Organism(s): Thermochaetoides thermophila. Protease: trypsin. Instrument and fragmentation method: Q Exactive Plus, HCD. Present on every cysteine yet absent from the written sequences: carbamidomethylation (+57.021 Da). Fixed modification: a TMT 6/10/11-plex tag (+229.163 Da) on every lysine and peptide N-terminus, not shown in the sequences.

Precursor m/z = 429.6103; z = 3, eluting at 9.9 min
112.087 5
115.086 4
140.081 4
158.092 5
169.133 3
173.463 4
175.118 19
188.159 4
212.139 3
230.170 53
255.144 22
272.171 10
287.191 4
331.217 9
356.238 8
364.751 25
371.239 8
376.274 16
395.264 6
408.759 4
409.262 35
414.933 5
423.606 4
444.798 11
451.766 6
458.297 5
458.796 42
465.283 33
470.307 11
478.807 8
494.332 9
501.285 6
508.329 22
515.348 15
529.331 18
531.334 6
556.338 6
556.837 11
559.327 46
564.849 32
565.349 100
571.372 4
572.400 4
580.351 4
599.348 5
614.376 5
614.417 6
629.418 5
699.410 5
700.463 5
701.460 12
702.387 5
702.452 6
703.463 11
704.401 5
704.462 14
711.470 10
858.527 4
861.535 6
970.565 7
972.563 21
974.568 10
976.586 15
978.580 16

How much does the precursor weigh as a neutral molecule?
Neutral mass = 3 × (m/z − 1.00728) = 1285.809 Da.

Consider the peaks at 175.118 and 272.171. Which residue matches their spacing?
The separation is 97.053, consistent with proline (P) at residue mass 97.053.

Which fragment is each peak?
175.118: y1 +R; 272.171: y2 +P; 371.239: y3 +V; 470.307: y4 +V; 599.348: y5 +E; 478.807: y6++ +K; 331.217: b1 +T; 409.262: b3++ +KE; 458.796: b4++ +V; 508.329: b5++ +V; 158.092: y1-NH3; 255.144: y2-NH3; 423.606: precursor-H2O+++; 112.087: immonium R-NH3; 230.170: intact tag

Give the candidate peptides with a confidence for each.
TKEVVPR, almost certain, 99%

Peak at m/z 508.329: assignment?
Ion b5++ is the peak at m/z 508.329: the first 5 residues (TKEVV), charge 2+.

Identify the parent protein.
Prohibitin-like protein (CTHT_0041710, G0SAB8, Chaetomium thermophilum), residues 401 to 407.

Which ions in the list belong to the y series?
y1, y2, y3, y4, y5 and y6.

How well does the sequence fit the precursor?
Theoretical m/z = 429.6114, thus error = -2.6 ppm.